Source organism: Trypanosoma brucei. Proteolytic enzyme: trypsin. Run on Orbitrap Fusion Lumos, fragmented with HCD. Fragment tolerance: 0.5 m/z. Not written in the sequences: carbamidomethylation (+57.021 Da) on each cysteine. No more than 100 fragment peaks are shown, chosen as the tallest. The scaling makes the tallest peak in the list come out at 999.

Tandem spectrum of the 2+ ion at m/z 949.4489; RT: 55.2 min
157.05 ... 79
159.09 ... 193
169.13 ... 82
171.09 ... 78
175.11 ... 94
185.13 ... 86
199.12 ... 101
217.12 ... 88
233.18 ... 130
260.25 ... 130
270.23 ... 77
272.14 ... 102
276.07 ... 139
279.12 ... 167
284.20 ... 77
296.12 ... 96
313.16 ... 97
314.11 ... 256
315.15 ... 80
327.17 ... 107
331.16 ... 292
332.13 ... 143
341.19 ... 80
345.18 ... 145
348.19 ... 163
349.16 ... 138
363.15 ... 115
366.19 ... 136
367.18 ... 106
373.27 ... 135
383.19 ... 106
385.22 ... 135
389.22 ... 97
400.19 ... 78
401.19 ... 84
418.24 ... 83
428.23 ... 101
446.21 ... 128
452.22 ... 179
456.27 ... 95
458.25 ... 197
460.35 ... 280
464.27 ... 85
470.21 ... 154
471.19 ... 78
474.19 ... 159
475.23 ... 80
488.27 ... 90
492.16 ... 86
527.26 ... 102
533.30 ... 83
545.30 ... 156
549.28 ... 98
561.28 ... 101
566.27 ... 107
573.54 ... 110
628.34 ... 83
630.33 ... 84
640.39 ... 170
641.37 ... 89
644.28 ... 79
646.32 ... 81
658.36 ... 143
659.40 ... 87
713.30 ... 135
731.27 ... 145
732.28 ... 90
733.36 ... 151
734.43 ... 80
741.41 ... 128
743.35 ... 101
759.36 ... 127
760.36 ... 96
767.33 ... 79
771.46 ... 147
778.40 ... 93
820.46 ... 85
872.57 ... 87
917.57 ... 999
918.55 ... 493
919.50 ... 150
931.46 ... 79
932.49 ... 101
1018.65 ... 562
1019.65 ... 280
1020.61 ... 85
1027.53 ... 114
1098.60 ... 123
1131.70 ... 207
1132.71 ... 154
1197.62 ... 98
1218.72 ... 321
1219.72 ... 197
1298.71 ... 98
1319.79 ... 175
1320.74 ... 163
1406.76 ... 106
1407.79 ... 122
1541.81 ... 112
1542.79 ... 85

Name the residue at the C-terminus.
Lysine [K].

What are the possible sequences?
1. ESDCSTSLTPSCLSLLK (high)

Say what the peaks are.
199.12: b2-H2O
217.12: b2
260.25: y2
314.11: b3-H2O
332.13: b3
373.27: y3
460.35: y4
464.27: a4
474.19: b4-H2O
492.16: b4
561.28: b5-H2O
573.54: y5
733.36: y6
734.43: y6 iso1
767.33: b7
820.46: y7
917.57: y8
918.55: y8 iso1
1018.65: y9
1019.65: y9 iso1
1131.70: y10
1132.71: y10 iso1
1218.72: y11
1219.72: y11 iso1
1319.79: y12
1320.74: y12 iso1
1406.76: y13

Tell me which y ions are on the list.
y2, y3, y4, y5, y6, y7, y8, y9, y10, y11, y12 and y13.

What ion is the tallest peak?
At m/z 917.57: y8, corresponding to the last 8 residues (PSCLSLLK), charge 1+.